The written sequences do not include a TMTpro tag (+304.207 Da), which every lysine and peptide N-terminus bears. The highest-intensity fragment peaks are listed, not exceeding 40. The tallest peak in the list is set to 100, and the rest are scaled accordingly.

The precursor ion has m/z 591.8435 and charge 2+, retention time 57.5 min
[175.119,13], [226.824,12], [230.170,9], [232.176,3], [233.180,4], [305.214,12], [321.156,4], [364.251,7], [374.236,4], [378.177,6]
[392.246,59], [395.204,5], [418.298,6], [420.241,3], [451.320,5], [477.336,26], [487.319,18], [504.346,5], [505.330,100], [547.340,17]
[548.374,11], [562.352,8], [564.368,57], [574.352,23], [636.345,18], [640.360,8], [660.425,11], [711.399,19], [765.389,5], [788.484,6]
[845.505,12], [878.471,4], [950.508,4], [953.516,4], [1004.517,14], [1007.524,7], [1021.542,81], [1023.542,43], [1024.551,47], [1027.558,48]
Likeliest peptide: LELQGYR (90%)
Mods: only the fixed ones
Formula: C47[13C]7H88N12[15N]2O15
Precursor mass error: -0.4 ppm
Share of listed intensity explained: 15%
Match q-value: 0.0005
Neutral mass: 1181.672 Da
Order taken from the database: none
Ion assignments:
175.119	y1
305.214	tag ion
321.156	y2-NH3
378.177	y3-NH3
395.204	y3
418.298	b1
547.340	b2
636.345	y5
660.425	b3
765.389	y6
788.484	b4
845.505	b5

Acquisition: Peptides were produced with trypsin as the protease. What were the spectra measured on? Orbitrap Fusion Lumos.